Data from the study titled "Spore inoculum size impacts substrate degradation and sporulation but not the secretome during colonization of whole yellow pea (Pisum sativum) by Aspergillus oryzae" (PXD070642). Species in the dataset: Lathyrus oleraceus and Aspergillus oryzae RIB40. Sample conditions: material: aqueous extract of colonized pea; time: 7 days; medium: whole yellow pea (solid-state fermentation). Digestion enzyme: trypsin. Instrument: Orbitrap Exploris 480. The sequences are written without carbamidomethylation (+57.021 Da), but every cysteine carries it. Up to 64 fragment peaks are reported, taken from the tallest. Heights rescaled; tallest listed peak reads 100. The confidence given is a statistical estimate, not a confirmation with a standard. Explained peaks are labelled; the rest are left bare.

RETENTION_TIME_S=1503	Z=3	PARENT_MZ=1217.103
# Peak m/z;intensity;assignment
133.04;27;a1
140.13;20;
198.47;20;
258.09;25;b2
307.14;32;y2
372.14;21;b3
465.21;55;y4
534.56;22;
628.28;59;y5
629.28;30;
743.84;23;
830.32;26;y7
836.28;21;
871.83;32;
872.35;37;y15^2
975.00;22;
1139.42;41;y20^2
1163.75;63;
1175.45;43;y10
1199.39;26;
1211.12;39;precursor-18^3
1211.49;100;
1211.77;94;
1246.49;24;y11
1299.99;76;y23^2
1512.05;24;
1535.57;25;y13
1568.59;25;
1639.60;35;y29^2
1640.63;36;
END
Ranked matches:
#1 CPNGSCCSQYGTCGTTDAHCQ[Deamidated]AGCQSDYGTCK	85%
Modifications: deamidation on Q21
Calculated mass: 3648.2833 Da
Explained intensity: 50%
Bond coverage: 12 of 31
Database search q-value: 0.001
Residues whose order the peaks leave open: C1-P2, G4-Q9, Y10-T12, C13-D17, A18-H19, C20-Q21, G23-Q25, S26-D27, G29-T30, C31-K32